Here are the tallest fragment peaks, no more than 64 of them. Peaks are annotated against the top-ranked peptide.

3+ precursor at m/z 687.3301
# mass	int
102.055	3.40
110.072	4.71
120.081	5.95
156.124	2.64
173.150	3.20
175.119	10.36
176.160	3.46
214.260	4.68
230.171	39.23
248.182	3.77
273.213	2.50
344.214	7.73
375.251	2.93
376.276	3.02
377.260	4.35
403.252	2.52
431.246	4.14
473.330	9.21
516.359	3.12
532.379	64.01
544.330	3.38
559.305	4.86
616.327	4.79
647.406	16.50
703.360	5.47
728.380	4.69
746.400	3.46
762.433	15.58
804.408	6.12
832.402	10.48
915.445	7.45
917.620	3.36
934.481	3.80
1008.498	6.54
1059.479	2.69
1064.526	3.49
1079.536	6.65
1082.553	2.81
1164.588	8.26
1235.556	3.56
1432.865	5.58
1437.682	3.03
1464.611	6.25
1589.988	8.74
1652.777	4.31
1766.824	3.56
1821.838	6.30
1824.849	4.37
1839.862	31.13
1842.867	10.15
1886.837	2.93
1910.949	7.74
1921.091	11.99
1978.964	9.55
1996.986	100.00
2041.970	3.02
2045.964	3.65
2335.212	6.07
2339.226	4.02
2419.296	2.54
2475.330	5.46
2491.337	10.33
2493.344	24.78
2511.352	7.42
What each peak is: 102.06 imm E | 120.08 imm F | 175.12 y1 | 230.17 intact tag | 344.21 b1 | 403.25 a2 | 431.25 b2 | 532.38 y2 | 559.31 b3 | 616.33 b4 | 647.41 y3 | 703.36 b5 | 762.43 y4 | 804.41 a6 | 832.40 b6 | 915.45 b7-CH4SO | 934.48 y6 | 1064.53 y7-NH3 | 1164.59 y8-CH4SO | 1437.68 y11-CH4SO | 1464.61 b12-CH4SO | 1652.78 y13-CH4SO
ID: (+229.16)-NSQGSEM(+15.99)FGDDDK(+229.16)R
Reliability: firm
Chemical formula: C78[13C]8H136N22[15N]2O32S | Precursor mass error: +0.1 ppm | Cleavages seen: 11 of 13 | Protein: Desmoplakin (DSP, P15924) | Neutral mass: 2058.968 Da | Order not fixed by the main ion series: M7-F8, G9-D10

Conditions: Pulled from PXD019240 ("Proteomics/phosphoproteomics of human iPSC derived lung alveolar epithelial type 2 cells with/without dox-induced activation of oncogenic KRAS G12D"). Species sampled: Homo sapiens. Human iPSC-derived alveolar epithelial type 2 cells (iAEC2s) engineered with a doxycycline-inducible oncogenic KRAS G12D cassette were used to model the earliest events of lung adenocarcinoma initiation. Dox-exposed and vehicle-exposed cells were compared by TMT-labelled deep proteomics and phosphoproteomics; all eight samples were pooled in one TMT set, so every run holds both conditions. The sample: strain: iPSC line with NKX2-1 GFP and SFTPC tdTomato reporters; material: iPSC-derived alveolar epithelial type 2 cells; genotype: doxycycline-inducible KRAS G12D in AAVS1; extract: whole proteome; tmt mix: doxycycline vs vehicle. Peptides were produced with trypsin as the protease. Run on Q Exactive HF-X. Processing: isotope clusters collapsed and converted to charge 1; other peaks left as measured.